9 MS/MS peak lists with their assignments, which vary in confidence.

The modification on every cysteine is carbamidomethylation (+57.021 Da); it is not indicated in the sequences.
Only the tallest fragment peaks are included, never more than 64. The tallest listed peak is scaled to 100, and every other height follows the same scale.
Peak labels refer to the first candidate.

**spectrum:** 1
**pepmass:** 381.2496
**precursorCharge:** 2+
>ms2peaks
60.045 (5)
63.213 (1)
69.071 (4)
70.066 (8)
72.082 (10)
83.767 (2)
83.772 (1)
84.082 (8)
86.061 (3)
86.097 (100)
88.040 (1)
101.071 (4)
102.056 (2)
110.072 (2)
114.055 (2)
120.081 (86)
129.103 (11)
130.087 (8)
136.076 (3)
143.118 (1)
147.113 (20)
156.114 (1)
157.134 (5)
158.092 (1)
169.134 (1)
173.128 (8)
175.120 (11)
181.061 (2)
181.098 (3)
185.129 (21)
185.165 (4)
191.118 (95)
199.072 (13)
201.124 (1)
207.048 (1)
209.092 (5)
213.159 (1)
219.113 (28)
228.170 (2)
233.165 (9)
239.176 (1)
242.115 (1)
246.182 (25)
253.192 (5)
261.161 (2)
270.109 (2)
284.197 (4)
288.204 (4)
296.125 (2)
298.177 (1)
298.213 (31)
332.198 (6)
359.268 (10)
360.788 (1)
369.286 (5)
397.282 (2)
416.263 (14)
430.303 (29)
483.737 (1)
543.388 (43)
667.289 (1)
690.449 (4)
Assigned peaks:
- 72.082: immonium V
- 84.082: immonium K-NH3
- 86.097: immonium L/I
- 120.081: immonium F
- 129.103: y1-H2O
- 130.087: y1-NH3
- 147.113: y1
- 157.134: int(IA-CO)
- 185.129: int(IA)
- 185.165: int(LV-CO)
- 191.118: a2
- 213.159: int(LV)
- 219.113: b2
- 228.170: y2-H2O
- 233.165: int(FI-CO)
- 246.182: y2
- 261.161: int(FI)
- 284.197: int(ALV)
- 298.213: int(IAL)
- 332.198: b3
- 359.268: y3
- 397.282: int(IALV)
- 430.303: y4
- 543.388: y5
Proposed peptides:
#1 AFIALVK 0.99
Theoretical neutral mass: 760.4847 Da | Backbone bonds with an ion: 5 of 6 | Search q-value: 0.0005 | From protein: Ankyrin repeat protein (SMACR_04900, A0A8S8ZRJ0) | Position in protein: 1680-1686

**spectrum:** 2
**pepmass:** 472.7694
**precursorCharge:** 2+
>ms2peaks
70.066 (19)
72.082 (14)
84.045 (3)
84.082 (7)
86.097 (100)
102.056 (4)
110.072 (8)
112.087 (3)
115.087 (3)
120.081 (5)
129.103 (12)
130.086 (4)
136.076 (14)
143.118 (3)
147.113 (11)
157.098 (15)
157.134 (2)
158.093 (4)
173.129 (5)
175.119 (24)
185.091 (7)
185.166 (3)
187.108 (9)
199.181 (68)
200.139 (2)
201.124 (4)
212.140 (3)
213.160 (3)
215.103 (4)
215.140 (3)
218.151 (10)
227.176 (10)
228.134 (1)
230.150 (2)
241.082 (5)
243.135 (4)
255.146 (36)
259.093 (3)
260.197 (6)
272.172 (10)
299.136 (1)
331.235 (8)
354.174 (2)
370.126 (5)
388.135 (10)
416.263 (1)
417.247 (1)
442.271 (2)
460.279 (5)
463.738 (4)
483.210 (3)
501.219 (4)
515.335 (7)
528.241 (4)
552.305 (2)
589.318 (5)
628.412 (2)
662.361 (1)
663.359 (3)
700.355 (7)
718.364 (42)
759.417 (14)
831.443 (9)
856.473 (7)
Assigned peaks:
- 84.045: immonium E-H2O
- 84.082: immonium K-NH3
- 86.097: immonium L/I
- 102.056: immonium E
- 129.103: y1-H2O
- 130.086: y1-NH3
- 147.113: y1
- 199.181: a2
- 200.139: y2-H2O
- 201.124: y2-NH3
- 215.140: int(IE-CO)
- 218.151: y2
- 227.176: b2
- 241.082: int(EE-H2O)
- 243.135: int(IE)
- 259.093: int(EE)
- 331.235: y3
- 370.126: int(EEE-H2O)
- 388.135: int(EEE)
- 442.271: y4-H2O
- 460.279: y4
- 501.219: int(IEEE)
- 589.318: y5
- 700.355: y6-H2O
- 718.364: y6
- 831.443: y7
Proposed peptides:
#1 LIEEELAK 0.99
Theoretical neutral mass: 943.5226 Da | Backbone bonds with an ion: 7 of 7 | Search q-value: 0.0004 | From protein: Curved DNA-binding protein (SMACR_01860, A0A8S8ZYR5) | Position in protein: 57-64

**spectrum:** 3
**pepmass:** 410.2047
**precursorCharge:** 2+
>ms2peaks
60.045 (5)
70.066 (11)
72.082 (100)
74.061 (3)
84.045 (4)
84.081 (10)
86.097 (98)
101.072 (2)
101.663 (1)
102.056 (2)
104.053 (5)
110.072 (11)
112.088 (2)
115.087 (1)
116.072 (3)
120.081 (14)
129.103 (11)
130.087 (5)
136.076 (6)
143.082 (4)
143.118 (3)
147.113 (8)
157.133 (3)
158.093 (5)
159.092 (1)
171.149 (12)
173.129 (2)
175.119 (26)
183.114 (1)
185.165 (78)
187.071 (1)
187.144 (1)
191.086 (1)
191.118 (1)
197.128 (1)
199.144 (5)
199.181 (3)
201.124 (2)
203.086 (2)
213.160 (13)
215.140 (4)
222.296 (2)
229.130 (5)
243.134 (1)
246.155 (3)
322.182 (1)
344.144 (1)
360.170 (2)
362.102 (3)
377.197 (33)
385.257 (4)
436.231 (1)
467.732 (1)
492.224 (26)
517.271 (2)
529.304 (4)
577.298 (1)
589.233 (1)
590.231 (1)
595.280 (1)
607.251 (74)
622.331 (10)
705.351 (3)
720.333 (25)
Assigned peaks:
- 72.082: immonium V
- 86.097: immonium L/I
- 104.053: immonium M
- 112.088: immonium R-NH3
- 158.093: y1-NH3
- 175.119: y1
- 185.165: a2
- 203.086: int(MA)
- 213.160: b2
- 229.130: y2-NH3
- 246.155: y2
- 344.144: int(LDD)
- 360.170: y3-NH3
- 362.102: int(DDM)
- 377.197: y3
- 492.224: y4
- 590.231: y5-NH3
- 607.251: y5
- 720.333: y6
Proposed peptides:
#1 VLDDMAR 0.99
Theoretical neutral mass: 818.3956 Da | Backbone bonds with an ion: 6 of 6 | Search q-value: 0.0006 | From protein: UDP-N-acetylglucosamine diphosphorylase (SMACR_12608, A0A8S9A7S6) | Position in protein: 244-250

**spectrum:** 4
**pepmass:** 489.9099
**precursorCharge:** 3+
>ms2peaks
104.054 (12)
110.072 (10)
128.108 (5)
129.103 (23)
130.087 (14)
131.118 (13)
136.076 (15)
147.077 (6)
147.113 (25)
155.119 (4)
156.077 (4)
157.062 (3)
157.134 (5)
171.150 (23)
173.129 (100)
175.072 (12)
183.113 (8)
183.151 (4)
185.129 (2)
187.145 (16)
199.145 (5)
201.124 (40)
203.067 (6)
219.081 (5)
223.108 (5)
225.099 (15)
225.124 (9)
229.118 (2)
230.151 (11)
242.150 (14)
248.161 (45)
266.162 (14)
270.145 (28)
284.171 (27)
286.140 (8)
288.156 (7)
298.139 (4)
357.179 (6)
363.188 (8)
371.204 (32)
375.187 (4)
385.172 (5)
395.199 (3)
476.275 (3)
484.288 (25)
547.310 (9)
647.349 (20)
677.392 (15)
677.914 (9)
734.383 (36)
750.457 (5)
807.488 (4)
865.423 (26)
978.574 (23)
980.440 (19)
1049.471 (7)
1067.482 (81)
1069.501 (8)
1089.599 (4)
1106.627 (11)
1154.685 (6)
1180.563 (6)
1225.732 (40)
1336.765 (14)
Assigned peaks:
- 104.054: immonium M
- 110.072: immonium H
- 129.103: y1-H2O
- 130.087: y1-NH3
- 136.076: immonium Y
- 147.077: int(SS-CO)
- 147.113: y1
- 157.062: int(SS-H2O)
- 173.129: a2
- 175.072: int(SS)
- 183.113: b2-H2O
- 201.124: b2
- 203.067: int(SD)
- 219.081: int(MS)
- 225.099: int(SH)
- 266.162: y2-H2O
- 270.145: b3-H2O
- 284.171: y2
- 288.156: b3
- 371.204: y3
- 375.187: int(SSIS)
- 484.288: y4
- 647.349: y5
- 734.383: y6
- 865.423: y7
- 980.440: y8
- 1049.471: y9-H2O
- 1067.482: y9
- 1180.563: y10
Proposed peptides:
#1 ISSISDMSYLSHK 0.99
Theoretical neutral mass: 1466.7075 Da | Backbone bonds with an ion: 11 of 12 | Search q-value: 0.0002 | From protein: Biotin carboxylase (SMACR_09567, A0A8S8ZG96) | Position in protein: 1162-1174

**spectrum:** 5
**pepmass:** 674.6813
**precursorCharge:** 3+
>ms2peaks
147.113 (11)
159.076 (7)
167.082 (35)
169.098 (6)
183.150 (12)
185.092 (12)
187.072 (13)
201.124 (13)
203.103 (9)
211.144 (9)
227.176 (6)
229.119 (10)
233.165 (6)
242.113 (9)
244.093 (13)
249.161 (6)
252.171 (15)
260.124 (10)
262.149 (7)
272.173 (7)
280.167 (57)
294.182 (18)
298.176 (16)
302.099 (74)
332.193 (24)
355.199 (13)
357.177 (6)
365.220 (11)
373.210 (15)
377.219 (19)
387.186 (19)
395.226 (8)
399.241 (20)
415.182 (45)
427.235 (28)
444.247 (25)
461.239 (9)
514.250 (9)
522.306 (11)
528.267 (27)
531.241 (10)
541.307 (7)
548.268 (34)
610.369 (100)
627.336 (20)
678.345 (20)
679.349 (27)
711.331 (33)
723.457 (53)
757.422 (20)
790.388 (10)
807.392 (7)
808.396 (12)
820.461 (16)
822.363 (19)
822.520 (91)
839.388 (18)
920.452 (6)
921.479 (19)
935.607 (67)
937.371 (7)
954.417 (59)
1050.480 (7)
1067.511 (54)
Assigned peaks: -
Proposed peptides: unassigned

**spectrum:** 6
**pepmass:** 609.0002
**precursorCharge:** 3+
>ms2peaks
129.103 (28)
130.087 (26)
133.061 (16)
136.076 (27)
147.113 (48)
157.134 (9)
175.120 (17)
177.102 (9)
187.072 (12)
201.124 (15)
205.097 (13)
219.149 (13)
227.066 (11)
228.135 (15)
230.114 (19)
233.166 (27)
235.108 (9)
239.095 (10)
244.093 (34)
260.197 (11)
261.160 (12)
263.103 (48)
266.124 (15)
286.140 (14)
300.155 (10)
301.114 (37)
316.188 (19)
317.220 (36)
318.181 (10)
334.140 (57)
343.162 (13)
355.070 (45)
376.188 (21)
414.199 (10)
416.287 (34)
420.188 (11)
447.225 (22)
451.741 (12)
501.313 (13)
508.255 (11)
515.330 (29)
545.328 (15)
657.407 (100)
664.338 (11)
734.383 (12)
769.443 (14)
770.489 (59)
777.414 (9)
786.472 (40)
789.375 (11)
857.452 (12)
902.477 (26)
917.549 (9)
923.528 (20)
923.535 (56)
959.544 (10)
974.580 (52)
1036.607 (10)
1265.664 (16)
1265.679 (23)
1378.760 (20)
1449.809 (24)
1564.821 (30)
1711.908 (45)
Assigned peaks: -
Proposed peptides: no confident match

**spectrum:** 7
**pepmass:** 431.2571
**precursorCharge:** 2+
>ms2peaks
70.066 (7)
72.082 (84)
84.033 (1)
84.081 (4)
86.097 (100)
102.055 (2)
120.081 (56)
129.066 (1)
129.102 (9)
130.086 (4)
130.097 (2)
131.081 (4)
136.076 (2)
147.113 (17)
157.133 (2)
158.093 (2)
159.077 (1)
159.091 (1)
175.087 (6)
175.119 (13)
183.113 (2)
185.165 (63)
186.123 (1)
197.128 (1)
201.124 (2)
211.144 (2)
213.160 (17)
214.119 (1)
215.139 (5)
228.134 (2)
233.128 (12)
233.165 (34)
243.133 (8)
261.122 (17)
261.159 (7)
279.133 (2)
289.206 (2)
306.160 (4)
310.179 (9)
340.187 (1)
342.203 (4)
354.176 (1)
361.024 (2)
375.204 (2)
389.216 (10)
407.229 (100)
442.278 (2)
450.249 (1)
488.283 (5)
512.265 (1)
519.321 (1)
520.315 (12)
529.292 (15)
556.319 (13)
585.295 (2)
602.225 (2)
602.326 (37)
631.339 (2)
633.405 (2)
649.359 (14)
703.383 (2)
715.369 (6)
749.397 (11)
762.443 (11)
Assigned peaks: -
Proposed peptides: not identified

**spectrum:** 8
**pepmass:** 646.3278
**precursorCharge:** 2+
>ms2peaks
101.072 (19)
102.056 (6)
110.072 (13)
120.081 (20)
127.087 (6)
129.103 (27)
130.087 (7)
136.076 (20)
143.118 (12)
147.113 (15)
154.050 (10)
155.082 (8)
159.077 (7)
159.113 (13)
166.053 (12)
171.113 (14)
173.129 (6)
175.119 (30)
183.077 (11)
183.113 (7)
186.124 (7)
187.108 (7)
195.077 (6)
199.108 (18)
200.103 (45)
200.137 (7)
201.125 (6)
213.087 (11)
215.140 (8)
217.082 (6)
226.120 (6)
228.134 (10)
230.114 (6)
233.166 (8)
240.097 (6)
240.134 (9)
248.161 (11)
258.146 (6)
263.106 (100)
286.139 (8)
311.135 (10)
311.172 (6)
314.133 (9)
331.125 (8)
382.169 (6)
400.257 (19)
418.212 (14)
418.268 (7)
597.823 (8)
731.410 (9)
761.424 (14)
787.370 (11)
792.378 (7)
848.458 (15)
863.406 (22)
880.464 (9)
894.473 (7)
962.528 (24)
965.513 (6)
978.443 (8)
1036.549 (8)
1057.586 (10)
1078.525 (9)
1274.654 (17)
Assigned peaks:
- 129.103: y1-H2O
- 130.087: y1-NH3
- 136.076: immonium Y
- 147.113: y1
- 217.082: b2
- 331.125: b3
- 400.257: y4
- 761.424: y7
- 848.458: y8
Proposed peptides:
#1 TDNLSPYTPGVK 0.90
Theoretical neutral mass: 1290.6456 Da | Backbone bonds with an ion: 6 of 11 | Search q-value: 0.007 | From protein: 1,3-beta-glucan synthase (SMACR_05918, A0A8S9A113) | Position in protein: 1185-1196

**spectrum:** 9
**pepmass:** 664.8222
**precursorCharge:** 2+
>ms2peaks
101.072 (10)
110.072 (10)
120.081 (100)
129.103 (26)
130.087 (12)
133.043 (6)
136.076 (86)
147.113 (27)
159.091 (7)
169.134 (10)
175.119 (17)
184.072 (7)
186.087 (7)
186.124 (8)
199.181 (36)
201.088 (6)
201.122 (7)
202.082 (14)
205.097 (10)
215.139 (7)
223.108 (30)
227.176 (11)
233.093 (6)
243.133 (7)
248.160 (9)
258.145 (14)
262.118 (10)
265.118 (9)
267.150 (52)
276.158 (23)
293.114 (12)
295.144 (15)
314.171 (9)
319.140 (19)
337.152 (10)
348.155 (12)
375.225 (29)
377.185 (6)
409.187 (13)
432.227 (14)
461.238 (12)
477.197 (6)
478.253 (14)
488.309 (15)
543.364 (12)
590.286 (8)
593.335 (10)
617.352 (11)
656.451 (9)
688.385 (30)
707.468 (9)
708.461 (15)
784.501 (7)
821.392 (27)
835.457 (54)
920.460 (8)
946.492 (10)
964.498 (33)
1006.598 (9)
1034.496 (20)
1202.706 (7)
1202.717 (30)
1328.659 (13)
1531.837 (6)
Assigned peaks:
- 120.081: immonium F
- 129.103: y1-H2O
- 130.087: y1-NH3
- 136.076: immonium Y
- 147.113: y1
- 184.072: b3-H2O
- 201.088: int(AE)
- 202.082: b3
- 215.139: int(EI-CO)
- 243.133: int(EI)
- 258.145: y2-H2O
- 265.118: int(YE-CO)
- 276.158: y2
- 293.114: int(YE)
- 314.171: int(AEI)
- 348.155: int(EFA)
- 375.225: y3
- 461.238: int(FAEI)
- 477.197: int(EFAE)
- 488.309: y4
- 617.352: y5
- 688.385: y6
- 835.457: y7
- 946.492: y8-H2O
- 964.498: y8
Proposed peptides:
#1 GGSYEFAEIVEK 0.99
Theoretical neutral mass: 1327.6296 Da | Backbone bonds with an ion: 9 of 11 | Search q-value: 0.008 | From protein: GB1/RHD3-type G domain-containing protein (SEY1, A0A8S8ZF01) | Position in protein: 440-451

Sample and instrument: Source species: Sordaria macrospora. The study establishes TurboID-based proximity labeling (BioID) in the filamentous fungus Sordaria macrospora, using the STRIPAK complex interactor SCI1 as bait. Four biological replicates of a deletion strain complemented with SCI1-TurboID and four of a control strain expressing free TurboID were biotin-boosted, and biotinylated proteins were affinity-enriched and quantified label-free. Protease used: trypsin. The instrument in this experiment was Q Exactive HF. Multiply charged fragments may be listed at their singly charged m/z, since the data were charge-deconvoluted.